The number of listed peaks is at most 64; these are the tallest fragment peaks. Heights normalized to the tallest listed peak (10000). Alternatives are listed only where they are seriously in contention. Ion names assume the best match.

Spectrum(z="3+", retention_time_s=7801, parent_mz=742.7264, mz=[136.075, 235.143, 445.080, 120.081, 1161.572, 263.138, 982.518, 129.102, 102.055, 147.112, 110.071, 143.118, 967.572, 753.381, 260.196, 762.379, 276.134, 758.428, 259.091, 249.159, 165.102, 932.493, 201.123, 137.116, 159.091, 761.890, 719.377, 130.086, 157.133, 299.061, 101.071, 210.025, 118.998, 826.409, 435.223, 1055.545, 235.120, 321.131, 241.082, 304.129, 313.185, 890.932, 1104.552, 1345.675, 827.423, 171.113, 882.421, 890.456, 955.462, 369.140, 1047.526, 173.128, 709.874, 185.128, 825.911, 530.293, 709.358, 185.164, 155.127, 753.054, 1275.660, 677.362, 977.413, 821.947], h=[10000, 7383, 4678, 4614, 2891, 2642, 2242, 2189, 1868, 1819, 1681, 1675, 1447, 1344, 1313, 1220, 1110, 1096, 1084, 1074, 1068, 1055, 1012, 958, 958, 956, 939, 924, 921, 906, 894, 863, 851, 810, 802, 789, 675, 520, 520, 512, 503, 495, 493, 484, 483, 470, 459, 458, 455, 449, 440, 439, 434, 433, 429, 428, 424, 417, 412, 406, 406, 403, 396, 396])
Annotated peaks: {"136.075": "imm Y", "235.143": "a2+", "1161.572": "y12+", "263.138": "b2+", "982.518": "y20++", "129.102": "y1-H2O+", "147.112": "y1+", "143.118": "VA-CO internal", "260.196": "y2+", "758.428": "y7+", "932.493": "y9+", "130.086": "y1-NH3+", "157.133": "LA-CO internal", "435.223": "ASYL internal", "313.185": "AALG internal", "1104.552": "y11+", "1345.675": "y14+", "171.113": "VA internal", "1047.526": "y10+", "185.128": "LA internal", "821.947": "y17++"}
Possible identities:
1. YVASYLLAALGGN[Deamidated]SSPSAKDIK | 0.90
Modifications: deamidation on N13 | Molecular formula: C100H160N24O33 | Calculated mass: 2225.1580 Da | Mass error: -0.3 ppm | Intensity explained: 50% | Bond coverage: 10 of 21 | Source protein: Large ribosomal subunit protein P2 (RPLP2, P05387) | Location: 3-24 | Protein's organism: Homo sapiens | Residues the ladder does not order: Y1-V2, A3-Y5, L6-A8, A9-L10, P16-D20

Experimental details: Biological source: Homo sapiens. Conditions of this sample: material: UPS1 protein standard spike-in; dose: 600 fmol UPS1; method: Q Exactive shotgun LC-MS/MS. The peptides result from digestion with trypsin. Precursors were fragmented using HCD.